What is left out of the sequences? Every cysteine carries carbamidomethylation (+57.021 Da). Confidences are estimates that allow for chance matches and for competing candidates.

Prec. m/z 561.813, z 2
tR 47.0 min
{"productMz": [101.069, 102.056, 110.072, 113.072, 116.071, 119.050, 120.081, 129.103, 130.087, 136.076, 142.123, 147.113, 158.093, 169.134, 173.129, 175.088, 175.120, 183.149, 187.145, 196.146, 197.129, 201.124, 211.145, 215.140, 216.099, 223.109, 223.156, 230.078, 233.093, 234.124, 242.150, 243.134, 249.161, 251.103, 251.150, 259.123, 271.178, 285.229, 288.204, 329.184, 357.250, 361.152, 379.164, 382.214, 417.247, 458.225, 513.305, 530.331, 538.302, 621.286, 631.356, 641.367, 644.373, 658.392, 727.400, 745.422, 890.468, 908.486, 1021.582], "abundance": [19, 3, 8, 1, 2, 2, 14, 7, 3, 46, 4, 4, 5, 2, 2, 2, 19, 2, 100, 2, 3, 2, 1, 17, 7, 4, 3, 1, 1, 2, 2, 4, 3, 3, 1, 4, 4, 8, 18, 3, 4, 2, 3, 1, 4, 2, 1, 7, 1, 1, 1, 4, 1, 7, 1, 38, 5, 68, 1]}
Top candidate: TLYSQLEIR (prob. 99%)
Chemical formula: C50H83N13O16; Intensity explained: 77%; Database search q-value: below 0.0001
Ions assigned:
ion	m/z
a2	187.145
y7	908.486
Imm-Y	136.076
y6	745.422
y1	175.120
y2	288.204
b2	215.140
y5	658.392
int SQ	216.099
y4	530.331
y7-H2O	890.468
y1-NH3	158.093
int YS-CO	223.109
y2-NH3	271.178
y3	417.247
y5-NH3	641.367
int LE	243.134
int YSQ	379.164
b2-H2O	197.129
int SQL	329.184
Imm-E	102.056
int YS	251.103
int YSQ-H2O	361.152
int SQLE	458.225
int QL	242.150
y4-NH3	513.305
int YS-H2O	233.093

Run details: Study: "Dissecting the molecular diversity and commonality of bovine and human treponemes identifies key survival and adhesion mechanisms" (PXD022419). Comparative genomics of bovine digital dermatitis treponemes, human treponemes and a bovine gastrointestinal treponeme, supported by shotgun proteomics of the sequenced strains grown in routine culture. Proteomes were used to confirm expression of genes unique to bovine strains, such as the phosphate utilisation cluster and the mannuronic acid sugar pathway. Conditions of this sample: material: cell pellet. Protease for the digest: trypsin. Acquired on Q Exactive.